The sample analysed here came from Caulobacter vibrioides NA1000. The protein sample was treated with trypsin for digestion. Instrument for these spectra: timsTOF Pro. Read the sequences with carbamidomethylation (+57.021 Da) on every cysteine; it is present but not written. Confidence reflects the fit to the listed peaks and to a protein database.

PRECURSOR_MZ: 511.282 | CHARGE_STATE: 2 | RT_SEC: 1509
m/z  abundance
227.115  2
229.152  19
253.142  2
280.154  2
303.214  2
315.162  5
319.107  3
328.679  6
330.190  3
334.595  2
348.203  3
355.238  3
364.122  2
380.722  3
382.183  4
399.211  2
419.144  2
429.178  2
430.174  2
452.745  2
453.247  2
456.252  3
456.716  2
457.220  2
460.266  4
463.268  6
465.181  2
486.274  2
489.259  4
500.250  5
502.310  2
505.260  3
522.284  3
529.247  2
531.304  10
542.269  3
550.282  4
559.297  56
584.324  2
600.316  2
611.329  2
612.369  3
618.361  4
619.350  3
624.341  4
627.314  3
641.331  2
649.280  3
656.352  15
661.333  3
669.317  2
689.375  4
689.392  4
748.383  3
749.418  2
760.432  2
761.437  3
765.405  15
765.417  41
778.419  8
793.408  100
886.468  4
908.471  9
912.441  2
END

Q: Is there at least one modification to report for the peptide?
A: No modification to report.

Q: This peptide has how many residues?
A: It has 9 residues.

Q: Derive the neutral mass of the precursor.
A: Computed: 1020.549 Da. Method: (m/z − 1.00728) × 2.

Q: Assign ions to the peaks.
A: 229.152 y2, 463.268 y4, 778.419 y7, 559.297 b5, 280.154 b5²⁺, 656.352 b6, 328.679 b6²⁺, 793.408 b7, 348.203 y3-H2O, 227.115 b2-NH3, 542.269 b5-NH3, 531.304 a5, 765.417 a7

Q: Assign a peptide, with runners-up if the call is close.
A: SRPFAPHPL [85%]

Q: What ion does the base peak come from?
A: The identity of the m/z 793.408 peak is b7: the first 7 residues (SRPFAPH), charge 1+.

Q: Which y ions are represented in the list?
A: y2, y4 and y7.

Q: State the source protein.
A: CTP synthase (pyrG, B8GW64), residues 527 to 535.